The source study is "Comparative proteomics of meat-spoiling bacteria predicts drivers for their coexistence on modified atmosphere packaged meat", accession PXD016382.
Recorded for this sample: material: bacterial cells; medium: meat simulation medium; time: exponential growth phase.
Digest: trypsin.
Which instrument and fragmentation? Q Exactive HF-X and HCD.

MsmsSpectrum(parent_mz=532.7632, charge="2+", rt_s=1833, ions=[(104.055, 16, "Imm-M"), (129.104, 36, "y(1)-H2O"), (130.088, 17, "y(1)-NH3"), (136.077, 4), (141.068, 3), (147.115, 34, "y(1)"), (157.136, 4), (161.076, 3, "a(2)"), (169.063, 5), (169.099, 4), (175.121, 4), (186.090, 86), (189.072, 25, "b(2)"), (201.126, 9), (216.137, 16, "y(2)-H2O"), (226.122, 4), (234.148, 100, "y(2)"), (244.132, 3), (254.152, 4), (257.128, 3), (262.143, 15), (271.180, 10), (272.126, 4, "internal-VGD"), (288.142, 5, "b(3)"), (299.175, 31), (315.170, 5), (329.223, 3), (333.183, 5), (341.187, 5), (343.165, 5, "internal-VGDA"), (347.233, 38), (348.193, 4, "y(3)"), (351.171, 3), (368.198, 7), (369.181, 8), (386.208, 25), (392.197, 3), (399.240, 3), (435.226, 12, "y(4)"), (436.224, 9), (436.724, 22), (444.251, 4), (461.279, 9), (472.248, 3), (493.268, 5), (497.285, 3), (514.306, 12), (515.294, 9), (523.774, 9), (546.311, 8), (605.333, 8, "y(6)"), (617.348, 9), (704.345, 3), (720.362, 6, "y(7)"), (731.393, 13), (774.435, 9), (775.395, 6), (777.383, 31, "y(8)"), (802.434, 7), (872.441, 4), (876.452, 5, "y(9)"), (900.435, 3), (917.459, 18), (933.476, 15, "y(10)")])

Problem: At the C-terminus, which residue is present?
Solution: Lysine, i.e. K.

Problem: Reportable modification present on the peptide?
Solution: No modification to report.

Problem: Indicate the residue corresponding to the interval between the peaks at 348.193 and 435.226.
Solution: A residue mass of 87.032, that of serine (S), matches the observed gap of 87.033.

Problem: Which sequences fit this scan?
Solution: MGVGDAVSNSK
Probability correct: 99%